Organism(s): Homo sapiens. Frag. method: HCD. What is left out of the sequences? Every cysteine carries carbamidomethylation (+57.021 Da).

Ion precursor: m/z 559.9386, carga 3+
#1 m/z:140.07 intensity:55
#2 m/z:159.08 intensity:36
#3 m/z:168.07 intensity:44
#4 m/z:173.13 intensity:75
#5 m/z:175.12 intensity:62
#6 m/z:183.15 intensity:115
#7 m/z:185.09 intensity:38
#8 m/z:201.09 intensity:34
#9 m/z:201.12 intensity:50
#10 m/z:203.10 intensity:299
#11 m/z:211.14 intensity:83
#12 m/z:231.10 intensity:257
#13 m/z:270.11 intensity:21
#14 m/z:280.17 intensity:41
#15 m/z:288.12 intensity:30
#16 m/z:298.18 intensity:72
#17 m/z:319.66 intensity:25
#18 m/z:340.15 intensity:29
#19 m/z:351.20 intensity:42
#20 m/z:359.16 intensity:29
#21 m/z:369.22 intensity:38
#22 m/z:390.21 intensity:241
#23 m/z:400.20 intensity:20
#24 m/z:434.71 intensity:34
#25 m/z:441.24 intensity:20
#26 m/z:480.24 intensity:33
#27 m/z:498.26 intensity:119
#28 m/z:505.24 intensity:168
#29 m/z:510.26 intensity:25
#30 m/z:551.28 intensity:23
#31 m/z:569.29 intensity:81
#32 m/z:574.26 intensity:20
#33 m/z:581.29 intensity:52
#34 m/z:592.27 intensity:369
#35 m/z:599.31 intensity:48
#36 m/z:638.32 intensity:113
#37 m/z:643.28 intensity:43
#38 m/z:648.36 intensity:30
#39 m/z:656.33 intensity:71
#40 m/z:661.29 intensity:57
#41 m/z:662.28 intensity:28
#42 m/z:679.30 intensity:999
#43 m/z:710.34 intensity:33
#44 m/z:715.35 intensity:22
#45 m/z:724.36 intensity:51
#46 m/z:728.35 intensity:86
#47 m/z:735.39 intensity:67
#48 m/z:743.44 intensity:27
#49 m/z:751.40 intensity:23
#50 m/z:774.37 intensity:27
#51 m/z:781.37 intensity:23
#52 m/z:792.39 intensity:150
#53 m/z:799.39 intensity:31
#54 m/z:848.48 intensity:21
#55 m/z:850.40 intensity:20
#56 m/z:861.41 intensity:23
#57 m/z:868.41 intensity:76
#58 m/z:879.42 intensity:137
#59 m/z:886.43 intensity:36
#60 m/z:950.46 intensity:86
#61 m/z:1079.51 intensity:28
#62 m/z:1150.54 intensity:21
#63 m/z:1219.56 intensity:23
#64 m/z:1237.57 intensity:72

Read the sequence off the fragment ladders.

Precursor m/z = 559.9386, charge = 3+, neutral mass = 1676.794 Da.

y ions read from the C-terminal end; the starting point is water plus a proton (19.018):
y1 175.12: +156.10 = R
y3 390.21: +215.09 = a gap that fits N + T, or Q + S (order open)
y4 505.24: +115.03 = D
y5 592.27: +87.03 = S
y6 679.30: +87.03 = S
y7 792.39: +113.09 = L/I
y8 879.42: +87.03 = S
y9 950.46: +71.04 = A
y11 1150.54: +200.08 = a gap that fits A + E (order open)
y12 1237.57: +87.03 = S
MH+ exceeds the last y ion by 440.23, corresponding to a gap (residues unknown)

b-ion ladder, read starting at the N-terminus, from a single proton (1.007):
b2 231.10: +230.09 = a gap that fits E + T, or M + V (order open)
b4 441.24: +210.14 = a gap that fits L/I + P (order open)
b6 599.31: +158.07 = a gap that fits A + S, or G + T (order open)
b7 728.35: +129.04 = E
b8 799.39: +71.04 = A
b9 886.43: +87.04 = S

Across the two ladders, b 599.31 to the complement of y 1150.54: 71.04 = A

Result: <gap 230.09><gap 210.14>SAEASLSSD<gap 215.09>R, incomplete where a mass is shown. Read L as L or I.

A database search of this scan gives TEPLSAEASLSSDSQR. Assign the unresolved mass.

Gap 230.09 -> TE (230.090)
Gap 210.14 -> PL (210.137)
Gap 215.09 -> SQ (215.091)
Its calculated mass is 1676.785 Da, and the precursor gives 1676.794.

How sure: 99%
Peak annotations: int. SA 159.08, int. LS-CO 173.13, y1 175.12, int. PL-CO 183.15, int. AE 201.09, int. LS 201.12, a2 203.10, int. PL 211.14, b2 231.10, int. SAE-H2O 270.11, int. PLS-H2O 280.17, int. SAE 288.12, int. PLS 298.18, y6 2+ 340.15, int. SAEA 359.16, int. PLSA 369.22, y3 390.21, b4 441.24, int. PLSAE 498.26, y4 505.24, b5-H2O 510.26, int. PLSAEA 569.29, y5-H2O 574.26, b6-H2O 581.29, y5 592.27, b6 599.31, y6-H2O 661.29, y6-NH3 662.28, y6 679.30, b7-H2O 710.34, y14-H2O 2+ 715.35, y14 2+ 724.36, b7 728.35, y7-H2O 774.37, b8-H2O 781.37, y7 792.39, b8 799.39, y8-H2O 861.41, b9-H2O 868.41, y8 879.42, b9 886.43, y9 950.46, y11 1150.54, y12-H2O 1219.56, y12 1237.57